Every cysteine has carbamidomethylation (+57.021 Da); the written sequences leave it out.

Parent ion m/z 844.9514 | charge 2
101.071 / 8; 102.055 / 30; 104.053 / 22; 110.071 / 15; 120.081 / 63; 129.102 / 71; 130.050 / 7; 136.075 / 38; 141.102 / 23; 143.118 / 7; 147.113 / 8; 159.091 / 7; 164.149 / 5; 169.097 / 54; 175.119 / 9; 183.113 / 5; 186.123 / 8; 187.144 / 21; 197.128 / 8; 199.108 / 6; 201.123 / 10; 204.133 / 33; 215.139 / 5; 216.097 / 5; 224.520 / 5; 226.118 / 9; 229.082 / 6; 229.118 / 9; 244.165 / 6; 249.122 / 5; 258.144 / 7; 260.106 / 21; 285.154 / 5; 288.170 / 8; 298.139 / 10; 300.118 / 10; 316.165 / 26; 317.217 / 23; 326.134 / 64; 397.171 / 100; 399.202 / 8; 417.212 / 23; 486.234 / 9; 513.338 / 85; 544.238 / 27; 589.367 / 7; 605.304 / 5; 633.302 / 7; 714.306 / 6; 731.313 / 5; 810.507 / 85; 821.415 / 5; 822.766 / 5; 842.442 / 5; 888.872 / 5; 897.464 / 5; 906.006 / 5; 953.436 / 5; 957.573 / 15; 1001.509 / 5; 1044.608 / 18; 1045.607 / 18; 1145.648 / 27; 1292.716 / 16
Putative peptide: [Acetyl]-GEPAFTSFPSLPVLGK [firm]
Mods: acetylation on the N-terminus | Formula: C80H121N17O23 | Calculated monoisotopic mass: 1687.8821 Da | Precursor mass error: +3.6 ppm | Measured neutral mass: 1687.888 Da
Annotated peaks: b4 = 397.171; y8 = 810.507; y5 = 513.338; y1-H2O = 129.102; b3 = 326.134; imm(F) = 120.081; int. PA = 169.097; y2 = 204.133; imm(E) = 102.055; b5 = 544.238; y11 = 1145.648; int. PAF = 316.165; int. PAFT = 417.212; int. PA-CO = 141.102; y3 = 317.217; y10 isotope = 1045.607; y10 = 1044.608; y12 = 1292.716; y9 = 957.573; a3 = 298.139; int. SL = 201.123; y2-H2O = 186.123; int. PV = 197.128; y1 = 147.113; b7-H2O = 714.306; b2 = 229.082; int. FT = 249.122; int. SL-H2O = 183.113

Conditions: The analysed material came from Homo sapiens. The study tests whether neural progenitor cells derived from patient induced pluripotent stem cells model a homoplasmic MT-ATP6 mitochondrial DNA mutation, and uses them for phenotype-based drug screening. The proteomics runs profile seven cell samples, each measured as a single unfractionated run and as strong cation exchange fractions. Recorded for this sample: method: strong cation exchange fractionation; extract: strong cation exchange peptide fraction; fraction: SCX fraction 2. Protease for the digest: trypsin. The experiment used HCD for fragmentation.